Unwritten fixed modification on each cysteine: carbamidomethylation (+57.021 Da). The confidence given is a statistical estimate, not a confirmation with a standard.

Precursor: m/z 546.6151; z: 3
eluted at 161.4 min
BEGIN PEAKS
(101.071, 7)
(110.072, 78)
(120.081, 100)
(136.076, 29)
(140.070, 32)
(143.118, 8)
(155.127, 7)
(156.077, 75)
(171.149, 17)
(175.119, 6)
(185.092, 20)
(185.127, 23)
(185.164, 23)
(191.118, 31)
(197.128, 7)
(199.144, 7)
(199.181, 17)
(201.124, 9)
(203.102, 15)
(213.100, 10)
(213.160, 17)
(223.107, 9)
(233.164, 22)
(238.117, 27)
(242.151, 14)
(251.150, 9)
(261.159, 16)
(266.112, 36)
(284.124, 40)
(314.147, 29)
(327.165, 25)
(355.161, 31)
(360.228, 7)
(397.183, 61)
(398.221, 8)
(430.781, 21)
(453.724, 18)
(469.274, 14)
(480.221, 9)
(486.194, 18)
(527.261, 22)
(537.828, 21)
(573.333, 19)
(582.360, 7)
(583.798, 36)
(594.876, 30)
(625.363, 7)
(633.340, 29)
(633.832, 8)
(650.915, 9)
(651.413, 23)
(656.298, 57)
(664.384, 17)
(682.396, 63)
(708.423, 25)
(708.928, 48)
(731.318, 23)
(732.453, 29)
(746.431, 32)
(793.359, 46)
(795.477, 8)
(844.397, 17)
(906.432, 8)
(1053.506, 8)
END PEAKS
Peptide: ETAAVIFLHGLGDTGH
Confidence in the match: 0.99
Competing matches: none
Modifications: none
Chemical formula: C73H112N20O23
Calculated monoisotopic mass: 1636.8209 Da
Mass error: +1.6 ppm
Intensity explained: 52%
Bonds covered: 10 of 15
Taxon: Homo sapiens
Neutral mass: 1636.823 Da
Stretches of unproven order: E1-A4, G10-L11, G12-D13
Labelled peaks: 110.072 (immonium H) | 120.081 (immonium F) | 156.077 (y1) | 185.164 (internal-VI-28) | 203.102 (a2) | 213.100 (y2) | 213.160 (internal-VI) | 233.164 (internal-IF-28) | 242.151 (internal-AAV) | 251.150 (internal-LH) | 261.159 (internal-IF) | 284.124 (b3-18) | 314.147 (y3) | 355.161 (b4-18) | 360.228 (internal-VIF) | 397.183 (y8(2+)) | 398.221 (internal-FLH) | 453.724 (y9(2+)) | 486.194 (y5) | 527.261 (y10(2+)) | 583.798 (y11(2+)) | 633.340 (y12(2+)) | 656.298 (y7) | 793.359 (y8) | 906.432 (y9) | 1053.506 (y10)

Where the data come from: The material is from Homo sapiens. The data were collected using HCD fragmentation.